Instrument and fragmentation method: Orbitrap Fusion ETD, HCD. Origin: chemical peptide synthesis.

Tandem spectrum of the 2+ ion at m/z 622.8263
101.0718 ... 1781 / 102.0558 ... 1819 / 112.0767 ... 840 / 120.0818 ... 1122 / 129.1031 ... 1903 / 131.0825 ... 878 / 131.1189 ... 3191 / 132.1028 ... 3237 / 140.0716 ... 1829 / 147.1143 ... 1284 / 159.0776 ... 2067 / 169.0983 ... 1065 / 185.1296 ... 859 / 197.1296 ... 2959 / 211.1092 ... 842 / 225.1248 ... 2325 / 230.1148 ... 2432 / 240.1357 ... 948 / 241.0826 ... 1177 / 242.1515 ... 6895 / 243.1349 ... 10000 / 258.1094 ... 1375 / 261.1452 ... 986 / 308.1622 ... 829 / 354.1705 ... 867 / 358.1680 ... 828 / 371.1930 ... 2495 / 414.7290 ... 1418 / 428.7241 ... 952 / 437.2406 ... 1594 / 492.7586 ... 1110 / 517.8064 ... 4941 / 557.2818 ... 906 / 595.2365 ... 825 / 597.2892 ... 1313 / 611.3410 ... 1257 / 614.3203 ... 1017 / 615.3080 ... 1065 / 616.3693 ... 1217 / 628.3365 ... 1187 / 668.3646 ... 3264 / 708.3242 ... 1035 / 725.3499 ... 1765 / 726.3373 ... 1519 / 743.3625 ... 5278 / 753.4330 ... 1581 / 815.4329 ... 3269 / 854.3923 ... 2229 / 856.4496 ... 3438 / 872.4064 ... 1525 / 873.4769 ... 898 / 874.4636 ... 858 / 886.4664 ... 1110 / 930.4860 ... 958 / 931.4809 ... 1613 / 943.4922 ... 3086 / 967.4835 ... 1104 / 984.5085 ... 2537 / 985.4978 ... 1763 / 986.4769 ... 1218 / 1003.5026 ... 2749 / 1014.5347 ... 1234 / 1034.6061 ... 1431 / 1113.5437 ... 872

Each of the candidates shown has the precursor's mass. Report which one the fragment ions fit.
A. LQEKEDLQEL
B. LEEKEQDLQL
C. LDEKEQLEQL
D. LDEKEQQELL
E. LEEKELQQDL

Option A: LQEKEDLQEL. Counting the matched b and y ions gives 14 for A, 8 for B, 10 for C, 7 for D and 6 for E.

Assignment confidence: firm
Fragment assignments: y(2)-H2O (243.13); b(2) (242.15); b(6) (743.36); b(7) (856.45); y(1) (132.10); y(8) (1003.50); b(8) (984.51); b(3) (371.19); int. QE-CO (230.11); b(2)-NH3 (225.12); immonium E (102.06); immonium Q (101.07); b(6)-H2O (725.35); y(8)-H2O (985.50); b(6)-NH3 (726.34); int. QE (258.11); y(8)-NH3 (986.48); b(5) (628.34); b(8)²⁺ (492.76); b(8)-NH3 (967.48); precursor-NH3²⁺ (614.32); y(2) (261.15); b(7)²⁺ (428.72); b(9)²⁺ (557.28); b(9) (1113.54); b(3)-NH3 (354.17); y(7) (874.46); int. EDL (358.17)